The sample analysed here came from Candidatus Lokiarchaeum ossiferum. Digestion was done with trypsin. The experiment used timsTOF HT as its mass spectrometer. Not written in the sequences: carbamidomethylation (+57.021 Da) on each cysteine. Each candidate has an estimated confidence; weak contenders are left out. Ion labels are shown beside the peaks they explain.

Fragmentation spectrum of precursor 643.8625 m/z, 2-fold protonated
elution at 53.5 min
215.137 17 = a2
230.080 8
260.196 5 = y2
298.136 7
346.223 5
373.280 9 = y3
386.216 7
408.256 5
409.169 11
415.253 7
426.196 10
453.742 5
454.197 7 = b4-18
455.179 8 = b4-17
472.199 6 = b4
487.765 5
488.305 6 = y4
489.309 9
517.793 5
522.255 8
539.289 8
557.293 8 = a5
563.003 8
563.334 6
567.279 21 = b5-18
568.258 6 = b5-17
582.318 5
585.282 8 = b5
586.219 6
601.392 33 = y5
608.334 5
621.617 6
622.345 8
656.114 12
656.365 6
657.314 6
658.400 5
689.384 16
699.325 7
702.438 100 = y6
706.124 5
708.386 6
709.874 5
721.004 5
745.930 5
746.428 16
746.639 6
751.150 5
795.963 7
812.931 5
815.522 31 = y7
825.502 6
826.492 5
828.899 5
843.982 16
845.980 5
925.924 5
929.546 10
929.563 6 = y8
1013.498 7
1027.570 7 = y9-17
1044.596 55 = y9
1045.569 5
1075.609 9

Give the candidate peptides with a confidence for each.
1) ELDNITIDLIK | confident